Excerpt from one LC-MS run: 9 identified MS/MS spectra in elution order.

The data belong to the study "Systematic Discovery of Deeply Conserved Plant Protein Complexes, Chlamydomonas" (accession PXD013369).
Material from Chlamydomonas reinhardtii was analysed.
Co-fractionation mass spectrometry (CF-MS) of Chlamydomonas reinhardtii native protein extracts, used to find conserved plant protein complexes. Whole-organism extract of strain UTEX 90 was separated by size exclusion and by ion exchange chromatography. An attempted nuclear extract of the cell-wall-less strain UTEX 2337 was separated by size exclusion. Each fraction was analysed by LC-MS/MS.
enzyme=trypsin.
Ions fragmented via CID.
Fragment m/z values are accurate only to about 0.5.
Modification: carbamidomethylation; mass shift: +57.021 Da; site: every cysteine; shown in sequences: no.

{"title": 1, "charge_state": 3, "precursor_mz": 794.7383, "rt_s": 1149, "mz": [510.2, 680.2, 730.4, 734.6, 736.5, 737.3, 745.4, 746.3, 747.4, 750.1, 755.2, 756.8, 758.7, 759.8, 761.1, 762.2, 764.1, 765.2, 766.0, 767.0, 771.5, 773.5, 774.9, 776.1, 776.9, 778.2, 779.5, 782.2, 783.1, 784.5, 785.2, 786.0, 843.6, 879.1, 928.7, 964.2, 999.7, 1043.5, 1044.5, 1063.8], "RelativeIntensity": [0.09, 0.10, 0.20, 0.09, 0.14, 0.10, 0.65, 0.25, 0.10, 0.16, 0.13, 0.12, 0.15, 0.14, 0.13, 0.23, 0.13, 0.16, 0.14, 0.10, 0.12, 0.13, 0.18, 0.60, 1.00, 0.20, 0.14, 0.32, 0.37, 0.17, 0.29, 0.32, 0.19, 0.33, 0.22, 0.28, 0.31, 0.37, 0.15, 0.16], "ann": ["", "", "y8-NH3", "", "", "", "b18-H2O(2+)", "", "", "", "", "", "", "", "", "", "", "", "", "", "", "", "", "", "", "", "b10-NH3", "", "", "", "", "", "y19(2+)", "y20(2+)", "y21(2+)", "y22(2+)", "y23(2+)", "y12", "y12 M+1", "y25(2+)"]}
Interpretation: QGAGAAAVAVGPSSSKPAAGGQTEAGGK [probable]
Calculated monoisotopic mass: 2381.1935 Da; Matched intensity: 33%; Bonds covered: 7 of 27; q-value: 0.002; Protein's organism: Chlamydomonas reinhardtii; Stretches of unproven order: Q1-A3, G4-A5, V10-K16, P17-K28

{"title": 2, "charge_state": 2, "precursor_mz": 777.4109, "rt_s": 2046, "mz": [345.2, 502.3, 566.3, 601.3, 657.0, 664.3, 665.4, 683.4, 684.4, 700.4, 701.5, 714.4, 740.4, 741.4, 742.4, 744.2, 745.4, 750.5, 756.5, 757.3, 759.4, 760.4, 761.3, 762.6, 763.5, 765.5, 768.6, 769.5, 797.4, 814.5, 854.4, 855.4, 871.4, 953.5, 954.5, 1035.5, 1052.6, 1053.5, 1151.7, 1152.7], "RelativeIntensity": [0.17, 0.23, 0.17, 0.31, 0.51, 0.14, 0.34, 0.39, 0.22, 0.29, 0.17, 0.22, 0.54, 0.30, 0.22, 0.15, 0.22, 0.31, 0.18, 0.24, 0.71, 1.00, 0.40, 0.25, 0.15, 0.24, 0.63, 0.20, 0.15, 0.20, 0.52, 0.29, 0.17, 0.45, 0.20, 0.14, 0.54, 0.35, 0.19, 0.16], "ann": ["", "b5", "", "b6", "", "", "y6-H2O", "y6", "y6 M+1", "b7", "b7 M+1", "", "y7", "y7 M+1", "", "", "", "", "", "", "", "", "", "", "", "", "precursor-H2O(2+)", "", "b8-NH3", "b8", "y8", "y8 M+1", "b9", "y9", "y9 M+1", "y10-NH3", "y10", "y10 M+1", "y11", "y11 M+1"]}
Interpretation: AM(ox)ALVVVNGPGPEQR [secure]
Calculated monoisotopic mass: 1552.8032 Da; Matched intensity: 55%; Bonds covered: 6 of 14; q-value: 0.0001; Protein's organism: Chlamydomonas reinhardtii; Stretches of unproven order: A1-L4, P10-R15

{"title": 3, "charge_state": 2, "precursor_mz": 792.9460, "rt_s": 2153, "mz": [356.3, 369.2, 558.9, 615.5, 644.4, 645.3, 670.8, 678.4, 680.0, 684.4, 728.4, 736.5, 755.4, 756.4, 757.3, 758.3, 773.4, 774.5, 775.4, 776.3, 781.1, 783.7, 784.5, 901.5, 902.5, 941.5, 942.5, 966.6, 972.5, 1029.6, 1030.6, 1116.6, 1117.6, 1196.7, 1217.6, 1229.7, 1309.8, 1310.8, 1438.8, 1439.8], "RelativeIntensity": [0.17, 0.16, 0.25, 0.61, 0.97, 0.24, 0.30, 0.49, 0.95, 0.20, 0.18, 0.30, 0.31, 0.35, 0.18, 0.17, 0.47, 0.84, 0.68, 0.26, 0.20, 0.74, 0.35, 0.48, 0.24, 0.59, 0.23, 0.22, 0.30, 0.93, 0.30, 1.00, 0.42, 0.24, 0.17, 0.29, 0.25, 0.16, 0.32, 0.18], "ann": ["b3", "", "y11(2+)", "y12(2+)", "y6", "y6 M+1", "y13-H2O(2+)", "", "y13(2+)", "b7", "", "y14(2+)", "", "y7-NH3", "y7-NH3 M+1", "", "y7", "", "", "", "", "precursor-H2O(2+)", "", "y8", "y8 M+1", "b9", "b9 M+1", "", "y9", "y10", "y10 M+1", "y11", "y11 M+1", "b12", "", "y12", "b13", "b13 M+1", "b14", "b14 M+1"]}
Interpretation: LLELSGAKEPSALEK [secure]
Calculated monoisotopic mass: 1583.8770 Da; Matched intensity: 74%; Bonds covered: 12 of 14; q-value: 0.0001; Protein's organism: Chlamydomonas reinhardtii; Stretches of unproven order: P10-A12

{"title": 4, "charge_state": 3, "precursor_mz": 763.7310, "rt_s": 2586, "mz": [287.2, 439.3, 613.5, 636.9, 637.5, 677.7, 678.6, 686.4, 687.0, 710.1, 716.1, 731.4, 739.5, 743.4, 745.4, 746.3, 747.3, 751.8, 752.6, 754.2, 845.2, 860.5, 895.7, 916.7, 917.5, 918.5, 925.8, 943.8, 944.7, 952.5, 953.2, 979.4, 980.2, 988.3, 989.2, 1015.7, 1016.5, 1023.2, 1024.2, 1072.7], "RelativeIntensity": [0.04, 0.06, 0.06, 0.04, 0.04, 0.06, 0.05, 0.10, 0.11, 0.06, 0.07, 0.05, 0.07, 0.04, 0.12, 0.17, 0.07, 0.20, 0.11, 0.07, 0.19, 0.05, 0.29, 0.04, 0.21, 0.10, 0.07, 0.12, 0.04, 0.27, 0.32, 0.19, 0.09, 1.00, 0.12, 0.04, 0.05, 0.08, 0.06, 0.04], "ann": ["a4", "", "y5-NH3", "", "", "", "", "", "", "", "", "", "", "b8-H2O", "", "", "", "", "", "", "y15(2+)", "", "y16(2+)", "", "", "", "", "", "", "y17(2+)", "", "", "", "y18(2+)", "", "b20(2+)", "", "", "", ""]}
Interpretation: GSGIANTCPVLESGTTNLKELK [probable]
Calculated monoisotopic mass: 2288.1682 Da; Matched intensity: 39%; Bonds covered: 5 of 21; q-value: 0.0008; Stretches of unproven order: G1-I4, C8-E20, L21-K22

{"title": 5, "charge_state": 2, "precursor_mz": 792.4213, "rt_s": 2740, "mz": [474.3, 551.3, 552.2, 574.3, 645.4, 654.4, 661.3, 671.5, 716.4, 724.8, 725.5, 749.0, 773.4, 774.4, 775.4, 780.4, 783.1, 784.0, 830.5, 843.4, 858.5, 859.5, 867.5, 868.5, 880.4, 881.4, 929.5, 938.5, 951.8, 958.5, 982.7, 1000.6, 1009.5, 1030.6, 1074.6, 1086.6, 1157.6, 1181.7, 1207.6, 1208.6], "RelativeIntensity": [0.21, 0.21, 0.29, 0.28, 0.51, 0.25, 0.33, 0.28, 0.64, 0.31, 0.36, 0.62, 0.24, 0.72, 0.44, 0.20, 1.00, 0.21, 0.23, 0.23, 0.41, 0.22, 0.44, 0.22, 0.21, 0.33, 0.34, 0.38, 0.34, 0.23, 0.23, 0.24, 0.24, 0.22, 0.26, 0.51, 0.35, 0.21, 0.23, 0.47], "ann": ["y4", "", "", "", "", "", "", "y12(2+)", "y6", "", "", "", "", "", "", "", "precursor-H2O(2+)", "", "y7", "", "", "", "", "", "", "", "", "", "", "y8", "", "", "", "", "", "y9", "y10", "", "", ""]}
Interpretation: EIALAQQNELGELR [probable]
Calculated monoisotopic mass: 1582.8315 Da; Matched intensity: 25%; Bonds covered: 7 of 13; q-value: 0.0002; Stretches of unproven order: E1-I2, A3-L4, E9-L10, G11-R14

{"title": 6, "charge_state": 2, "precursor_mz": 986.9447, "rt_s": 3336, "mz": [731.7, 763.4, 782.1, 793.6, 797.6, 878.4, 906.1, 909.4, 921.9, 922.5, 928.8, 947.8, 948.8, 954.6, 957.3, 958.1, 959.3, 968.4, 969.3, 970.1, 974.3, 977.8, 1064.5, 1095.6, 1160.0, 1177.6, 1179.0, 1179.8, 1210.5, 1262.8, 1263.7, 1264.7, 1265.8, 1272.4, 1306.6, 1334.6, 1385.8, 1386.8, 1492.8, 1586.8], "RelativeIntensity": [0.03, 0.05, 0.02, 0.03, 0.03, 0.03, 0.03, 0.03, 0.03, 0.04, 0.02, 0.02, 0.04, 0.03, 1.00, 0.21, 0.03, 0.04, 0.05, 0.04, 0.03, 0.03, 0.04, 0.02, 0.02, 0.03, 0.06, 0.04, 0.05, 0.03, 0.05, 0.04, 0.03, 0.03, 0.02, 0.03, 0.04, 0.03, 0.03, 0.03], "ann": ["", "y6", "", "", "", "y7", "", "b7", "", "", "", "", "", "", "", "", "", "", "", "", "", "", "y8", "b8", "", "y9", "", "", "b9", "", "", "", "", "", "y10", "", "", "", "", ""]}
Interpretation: HSQQWELWDWIDDSK [probable]
Calculated monoisotopic mass: 1971.8751 Da; Matched intensity: 11%; Bonds covered: 5 of 14; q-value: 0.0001; Protein's organism: Chlamydomonas reinhardtii; Stretches of unproven order: H1-W5, W10-K15

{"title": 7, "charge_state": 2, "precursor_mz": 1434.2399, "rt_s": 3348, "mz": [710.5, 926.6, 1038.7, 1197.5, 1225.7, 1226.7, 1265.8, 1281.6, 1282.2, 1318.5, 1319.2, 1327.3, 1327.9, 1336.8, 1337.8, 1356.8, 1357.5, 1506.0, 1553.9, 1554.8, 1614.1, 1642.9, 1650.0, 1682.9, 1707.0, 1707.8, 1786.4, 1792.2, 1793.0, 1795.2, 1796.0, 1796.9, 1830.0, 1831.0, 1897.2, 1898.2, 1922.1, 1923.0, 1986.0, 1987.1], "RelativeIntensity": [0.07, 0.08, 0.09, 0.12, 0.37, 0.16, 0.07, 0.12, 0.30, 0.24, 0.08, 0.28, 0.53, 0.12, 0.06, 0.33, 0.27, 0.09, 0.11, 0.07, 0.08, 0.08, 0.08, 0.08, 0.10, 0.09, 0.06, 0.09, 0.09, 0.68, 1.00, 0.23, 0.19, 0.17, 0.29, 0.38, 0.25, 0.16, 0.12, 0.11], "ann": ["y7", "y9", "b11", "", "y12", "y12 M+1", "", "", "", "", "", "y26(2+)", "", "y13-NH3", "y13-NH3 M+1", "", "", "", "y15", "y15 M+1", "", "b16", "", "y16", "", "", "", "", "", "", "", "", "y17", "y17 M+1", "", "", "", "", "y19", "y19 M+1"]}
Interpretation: VDPVTGEIAGVFESIQPSDTDLGAKPPK [probable]
Calculated monoisotopic mass: 2866.4600 Da; Matched intensity: 27%; Bonds covered: 8 of 27; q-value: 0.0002; Stretches of unproven order: V1-D2, P3-A9, G10-V11, S14-Q16, P17-D19, T20-D21, L22-K28

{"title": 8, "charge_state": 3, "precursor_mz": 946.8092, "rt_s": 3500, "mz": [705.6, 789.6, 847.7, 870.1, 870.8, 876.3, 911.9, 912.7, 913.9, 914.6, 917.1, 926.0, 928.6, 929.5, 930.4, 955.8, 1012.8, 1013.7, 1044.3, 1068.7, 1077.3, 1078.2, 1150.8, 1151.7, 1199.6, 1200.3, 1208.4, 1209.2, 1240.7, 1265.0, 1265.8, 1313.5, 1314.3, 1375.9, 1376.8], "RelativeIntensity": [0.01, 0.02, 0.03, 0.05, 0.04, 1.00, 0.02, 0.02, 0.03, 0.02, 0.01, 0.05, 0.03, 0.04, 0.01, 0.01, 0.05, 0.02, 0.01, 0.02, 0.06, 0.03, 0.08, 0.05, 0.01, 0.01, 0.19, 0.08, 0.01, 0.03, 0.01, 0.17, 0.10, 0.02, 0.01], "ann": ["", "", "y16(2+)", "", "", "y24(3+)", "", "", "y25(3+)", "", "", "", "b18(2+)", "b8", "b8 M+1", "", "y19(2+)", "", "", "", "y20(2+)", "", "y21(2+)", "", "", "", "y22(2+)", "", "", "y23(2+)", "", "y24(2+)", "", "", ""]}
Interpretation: VNPIDFENSEGNLGLANALMDHLINK [probable]
Calculated monoisotopic mass: 2837.4018 Da; Matched intensity: 72%; Bonds covered: 10 of 25; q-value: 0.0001; Protein's organism: Chlamydomonas reinhardtii; Stretches of unproven order: S9-E10, G11-A18, L19-K26

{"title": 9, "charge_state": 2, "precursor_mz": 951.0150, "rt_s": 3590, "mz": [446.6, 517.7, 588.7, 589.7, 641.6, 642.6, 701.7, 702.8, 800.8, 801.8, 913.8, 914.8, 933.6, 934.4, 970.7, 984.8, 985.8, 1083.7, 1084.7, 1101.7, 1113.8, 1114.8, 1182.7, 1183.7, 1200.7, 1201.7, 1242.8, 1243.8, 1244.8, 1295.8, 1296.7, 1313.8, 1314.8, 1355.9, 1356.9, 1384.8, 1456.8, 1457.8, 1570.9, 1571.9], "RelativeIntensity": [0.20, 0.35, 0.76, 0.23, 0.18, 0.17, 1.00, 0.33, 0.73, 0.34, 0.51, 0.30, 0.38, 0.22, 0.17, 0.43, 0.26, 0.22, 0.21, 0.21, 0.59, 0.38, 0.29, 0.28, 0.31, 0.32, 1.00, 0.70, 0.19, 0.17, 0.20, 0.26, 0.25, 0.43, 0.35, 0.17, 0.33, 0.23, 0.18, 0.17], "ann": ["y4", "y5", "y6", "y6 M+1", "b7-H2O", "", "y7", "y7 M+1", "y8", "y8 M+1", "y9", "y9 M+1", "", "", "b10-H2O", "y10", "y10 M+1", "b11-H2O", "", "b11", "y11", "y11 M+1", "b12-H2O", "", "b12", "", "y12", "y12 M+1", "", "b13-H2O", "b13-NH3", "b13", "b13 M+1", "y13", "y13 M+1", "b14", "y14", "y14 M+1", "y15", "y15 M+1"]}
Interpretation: SATANTLEEALVIAAEIGK [secure]
Calculated monoisotopic mass: 1900.0153 Da; Matched intensity: 87%; Bonds covered: 12 of 18; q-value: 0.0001; Protein's organism: Chlamydomonas reinhardtii; Stretches of unproven order: S1-A4, E16-K19